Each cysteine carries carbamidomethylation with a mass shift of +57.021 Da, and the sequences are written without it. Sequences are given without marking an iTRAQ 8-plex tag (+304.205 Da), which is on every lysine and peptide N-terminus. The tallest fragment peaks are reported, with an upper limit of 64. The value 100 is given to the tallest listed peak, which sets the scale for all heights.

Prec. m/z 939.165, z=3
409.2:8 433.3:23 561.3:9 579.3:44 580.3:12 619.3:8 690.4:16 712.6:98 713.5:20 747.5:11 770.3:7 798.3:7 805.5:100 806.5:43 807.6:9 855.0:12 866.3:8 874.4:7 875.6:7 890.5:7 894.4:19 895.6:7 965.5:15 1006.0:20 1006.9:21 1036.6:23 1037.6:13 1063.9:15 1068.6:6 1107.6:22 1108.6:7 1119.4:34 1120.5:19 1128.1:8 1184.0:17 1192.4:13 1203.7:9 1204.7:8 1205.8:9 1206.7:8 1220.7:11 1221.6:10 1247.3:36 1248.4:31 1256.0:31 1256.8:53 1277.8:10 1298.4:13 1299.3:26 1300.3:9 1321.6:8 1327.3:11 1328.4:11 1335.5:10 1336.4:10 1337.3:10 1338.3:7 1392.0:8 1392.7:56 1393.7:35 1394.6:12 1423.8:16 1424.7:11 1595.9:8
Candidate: QQEGFAAALGDGKEPEGIFSR (99%)
Monoisotopic mass: 2814.4762 Da; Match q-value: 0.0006; Residues the ladder does not order: G12-E14, P15-E16, G17-I18, F19-S20
Annotation:
y7	805.5
y10^2	712.6
b11	1392.7
y5	579.3
y7+i	806.5
b11+i	1393.7
b16^2	1119.4
b1	433.3
b7	1036.6
b8	1107.6
b14^2	1006.0
b5	894.4
y10	1423.8
b6	965.5
y18^2	1063.9
y20^2	1192.4
b7+i	1037.6
y5+i	580.3
y13^2	855.0
y10+i	1424.7
b4	747.5
b9	1220.7
b10 or b19^2	1277.8
b9+i	1221.6
b2 or y5-H2O	561.3
y12	1595.9
b20^2	1321.6
y19^2	1128.1
y3	409.2
b8+i	1108.6
y12^2	798.3
b5+i	895.6
y11^2	770.3
y14^2	890.5

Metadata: The biological material was derived from Rattus rattus. Recorded for this sample: material: INS-1E insulinoma cells; strain: INS-1E. Enzyme: trypsin. Instrument: LTQ Orbitrap Velos, CID. Low-resolution MS/MS; allow 0.5 m/z on fragment masses.